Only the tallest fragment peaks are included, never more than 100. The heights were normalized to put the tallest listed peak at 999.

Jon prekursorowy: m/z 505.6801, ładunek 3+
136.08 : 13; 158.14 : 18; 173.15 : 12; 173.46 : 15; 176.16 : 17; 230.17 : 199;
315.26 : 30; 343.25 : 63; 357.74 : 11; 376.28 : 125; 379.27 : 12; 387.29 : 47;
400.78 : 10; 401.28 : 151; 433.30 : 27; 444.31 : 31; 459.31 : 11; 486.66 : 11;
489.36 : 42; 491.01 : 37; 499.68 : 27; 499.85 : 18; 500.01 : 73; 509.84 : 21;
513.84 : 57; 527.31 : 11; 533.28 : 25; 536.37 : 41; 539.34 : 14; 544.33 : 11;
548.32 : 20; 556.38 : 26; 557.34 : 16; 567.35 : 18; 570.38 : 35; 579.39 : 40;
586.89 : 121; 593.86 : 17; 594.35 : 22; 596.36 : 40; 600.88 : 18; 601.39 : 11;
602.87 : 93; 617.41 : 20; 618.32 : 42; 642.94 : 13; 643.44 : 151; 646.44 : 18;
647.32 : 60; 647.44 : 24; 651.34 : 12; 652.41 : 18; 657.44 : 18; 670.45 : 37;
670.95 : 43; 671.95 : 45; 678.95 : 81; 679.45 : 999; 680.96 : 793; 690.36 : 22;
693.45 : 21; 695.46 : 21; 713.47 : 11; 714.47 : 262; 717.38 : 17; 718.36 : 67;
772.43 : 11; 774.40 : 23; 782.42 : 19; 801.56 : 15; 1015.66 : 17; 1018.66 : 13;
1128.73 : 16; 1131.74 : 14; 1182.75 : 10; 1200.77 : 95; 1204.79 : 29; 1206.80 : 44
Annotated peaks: 376.28 y1 +K(tmt), 489.36 y2 +I, 617.41 y3 +Q, 714.47 y4 +P, 357.74 y4²⁺, 536.37 y5²⁺ +K(tmt), 586.89 y6²⁺ +T, 343.25 b1 +(tmt)-L, 444.31 b2 +T, 801.56 b3 +K(tmt), 401.28 b3²⁺, 513.84 b5²⁺ +PQ, 570.38 b6²⁺ +I, 315.26 a1, 499.68 p-H2O³⁺, 500.01 p-NH3³⁺, 230.17 whole tag
Proposed peptide: (tmt)-LTK(tmt)PQIK(tmt)
Assignment confidence: 0.99
Formula: C62[13C]12H130N13[15N]3O16; Error: +1.3 ppm; Share of listed intensity explained: 27%; Cleavages seen: 6 of 6; Taxon: Chlamydomonas reinhardtii
Probable co-eluting peptide: (tmt)-TSDNAVADK(tmt)IDGK(tmt) (4+), giving 433.30 y2, 533.28 b3, 647.32 b4, 718.36 b5, 1018.66 y5

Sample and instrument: This sample is of Chlamydomonas reinhardtii origin. Recorded for this sample: material: extracellular vesicles from culture medium. The sample was digested using trypsin. Instrument: Orbitrap Fusion (fragmentation by HCD).